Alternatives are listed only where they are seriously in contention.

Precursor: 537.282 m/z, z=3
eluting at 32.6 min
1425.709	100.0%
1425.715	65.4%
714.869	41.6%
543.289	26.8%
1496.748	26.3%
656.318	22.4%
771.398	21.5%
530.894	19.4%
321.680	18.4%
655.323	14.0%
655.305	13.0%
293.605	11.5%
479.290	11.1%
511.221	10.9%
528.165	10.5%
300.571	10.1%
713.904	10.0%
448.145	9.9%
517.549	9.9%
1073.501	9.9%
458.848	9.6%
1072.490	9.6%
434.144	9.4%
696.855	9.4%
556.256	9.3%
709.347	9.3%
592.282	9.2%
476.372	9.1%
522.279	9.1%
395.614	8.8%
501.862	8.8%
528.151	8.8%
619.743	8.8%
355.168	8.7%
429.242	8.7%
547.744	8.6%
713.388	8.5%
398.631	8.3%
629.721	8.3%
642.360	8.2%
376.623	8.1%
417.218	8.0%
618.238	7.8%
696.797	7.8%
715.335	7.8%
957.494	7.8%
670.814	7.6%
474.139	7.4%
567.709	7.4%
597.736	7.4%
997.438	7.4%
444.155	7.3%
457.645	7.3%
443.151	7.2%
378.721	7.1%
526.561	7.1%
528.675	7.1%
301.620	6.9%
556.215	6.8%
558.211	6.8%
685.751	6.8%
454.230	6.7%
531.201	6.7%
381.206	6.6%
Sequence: LAPQKDWEVNNPAK (high, 99%)
Molecular formula: C72H112N20O22 | Calculated mass: 1608.8260 Da | Matched intensity: 32% | Backbone bonds with an ion: 9 of 13 | Protein: Catalase-peroxidase (katG, A5FD11) | Neutral mass: 1608.824 Da
Fragment ions:
- 321.680: y6^2
- 429.242: y4
- 543.289: y5
- 592.282: y10-NH3^2
- 642.360: y6
- 655.323: PQKDW internal
- 656.318: y11-NH3^2
- 696.855: b12^2
- 771.398: y7
- 957.494: y8
- 1072.490: y9
- 1073.501: y9 isotope
- 1425.715: y12
- 1496.748: y13

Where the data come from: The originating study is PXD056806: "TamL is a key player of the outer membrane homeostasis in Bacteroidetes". The sample analysed here came from Flavobacterium johnsoniae. The digesting enzyme was trypsin. The experiment used timsTOF Pro as its mass spectrometer.